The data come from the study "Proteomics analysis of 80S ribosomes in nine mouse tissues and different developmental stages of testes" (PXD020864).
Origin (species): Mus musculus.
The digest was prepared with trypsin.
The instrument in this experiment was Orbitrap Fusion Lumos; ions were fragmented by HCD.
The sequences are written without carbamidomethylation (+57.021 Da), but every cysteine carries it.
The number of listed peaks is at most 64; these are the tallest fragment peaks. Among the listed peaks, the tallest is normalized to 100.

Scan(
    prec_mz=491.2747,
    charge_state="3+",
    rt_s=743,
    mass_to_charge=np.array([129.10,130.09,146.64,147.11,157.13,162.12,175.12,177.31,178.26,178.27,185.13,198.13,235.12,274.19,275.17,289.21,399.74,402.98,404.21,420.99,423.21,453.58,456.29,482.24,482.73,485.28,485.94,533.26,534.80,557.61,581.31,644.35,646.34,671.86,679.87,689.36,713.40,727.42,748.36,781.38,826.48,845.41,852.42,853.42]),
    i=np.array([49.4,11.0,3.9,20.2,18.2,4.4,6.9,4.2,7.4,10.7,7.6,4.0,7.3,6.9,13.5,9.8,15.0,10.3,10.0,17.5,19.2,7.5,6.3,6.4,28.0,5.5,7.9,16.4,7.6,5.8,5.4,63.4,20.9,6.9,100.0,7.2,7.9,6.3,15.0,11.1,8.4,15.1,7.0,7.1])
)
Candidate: LAKREEVLEEGAK 0.99
Elemental formula: C63H110N18O22
Precursor error: -1.3 ppm
Protein match: Microtubule-associated protein 1A (Map1a, Q9QYR6)
Protein positions: 334-346
Neutral mass: 1470.802 Da
Order taken from the database: K3-E6, G11-A12
Annotation:
* 129.10 = y1-18
* 130.09 = y1-17
* 147.11 = y1
* 157.13 = a2
* 185.13 = b2
* 275.17 = y3
* 404.21 = y4
* 453.58 = y12^3
* 485.28 = internal AKRE
* 533.26 = y5
* 534.80 = b9^2
* 644.35 = y11^2
* 646.34 = y6
* 679.87 = y12^2
* 727.42 = b6
* 826.48 = b7